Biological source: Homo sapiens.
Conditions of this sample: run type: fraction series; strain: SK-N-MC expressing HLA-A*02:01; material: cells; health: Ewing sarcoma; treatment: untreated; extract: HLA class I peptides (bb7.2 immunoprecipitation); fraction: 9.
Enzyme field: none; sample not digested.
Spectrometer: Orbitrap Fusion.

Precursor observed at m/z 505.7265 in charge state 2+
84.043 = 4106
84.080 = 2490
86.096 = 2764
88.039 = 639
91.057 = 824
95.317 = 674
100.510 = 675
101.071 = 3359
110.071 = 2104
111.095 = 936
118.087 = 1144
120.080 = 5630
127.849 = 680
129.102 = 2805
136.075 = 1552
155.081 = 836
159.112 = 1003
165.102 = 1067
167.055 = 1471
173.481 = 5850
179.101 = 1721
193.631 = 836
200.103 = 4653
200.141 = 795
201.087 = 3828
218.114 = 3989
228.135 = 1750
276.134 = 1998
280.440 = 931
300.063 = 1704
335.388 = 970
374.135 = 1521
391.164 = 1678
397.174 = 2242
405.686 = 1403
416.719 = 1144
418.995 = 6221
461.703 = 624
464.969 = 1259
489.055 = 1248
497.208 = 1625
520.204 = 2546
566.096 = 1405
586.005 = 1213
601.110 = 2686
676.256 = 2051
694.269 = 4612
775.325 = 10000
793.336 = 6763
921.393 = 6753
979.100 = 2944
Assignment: FQDESSVQA [0.99]
Mods: none
Theoretical neutral mass: 1009.4353 Da
Bonds covered: 6 of 8
Protein match: Cytoplasmic polyadenylation element-binding protein 4 (CPEB4, Q17RY0)
Location: 522-530
Taxon: Homo sapiens
Order not fixed by the main ion series: F1-Q2
Peak assignments: 218.11 y2 +QA, 276.13 b2 +FQ, 391.16 b3 +D, 520.20 b4 +E, 694.27 b6 +SS, 793.34 b7 +V, 921.39 b8 +Q, 200.10 y2-H2O, 201.09 y2-NH3, 374.14 b3-NH3, 676.26 b6-H2O, 775.33 b7-H2O, 497.21 precursor-NH3++, 200.14 internal-VQ-CO, 228.14 internal-VQ, 84.04 immonium E-H2O, 88.04 immonium D, 101.07 immonium Q, 120.08 immonium F